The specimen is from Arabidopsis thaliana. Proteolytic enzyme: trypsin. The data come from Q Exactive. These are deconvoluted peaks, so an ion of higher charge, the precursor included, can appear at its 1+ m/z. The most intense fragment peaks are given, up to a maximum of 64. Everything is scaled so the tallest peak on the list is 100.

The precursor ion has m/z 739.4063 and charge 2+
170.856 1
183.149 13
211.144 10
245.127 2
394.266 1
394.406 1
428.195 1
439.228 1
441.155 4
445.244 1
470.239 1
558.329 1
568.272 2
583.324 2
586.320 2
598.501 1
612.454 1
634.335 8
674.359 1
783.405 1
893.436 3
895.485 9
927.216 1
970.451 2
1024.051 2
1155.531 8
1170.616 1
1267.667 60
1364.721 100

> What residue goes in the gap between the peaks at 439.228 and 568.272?
Delta = 129.044; match: glutamate (E) (residue mass 129.043).

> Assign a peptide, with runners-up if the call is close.
LPPFQIITETYR, 0.99

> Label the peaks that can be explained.
mz,ion
183.149,a2
211.144,b2
245.127,int. PF
439.228,y3
470.239,int. PPFQ
568.272,y4
583.324,b5
634.335,y10++
895.485,y7
1170.616,y9
1267.667,y10
1364.721,y11

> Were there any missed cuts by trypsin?
Zero missed sites.

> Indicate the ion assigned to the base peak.
The m/z 1364.721 peak is y11, meaning the last 11 residues (PPFQIITETYR), charge 1+.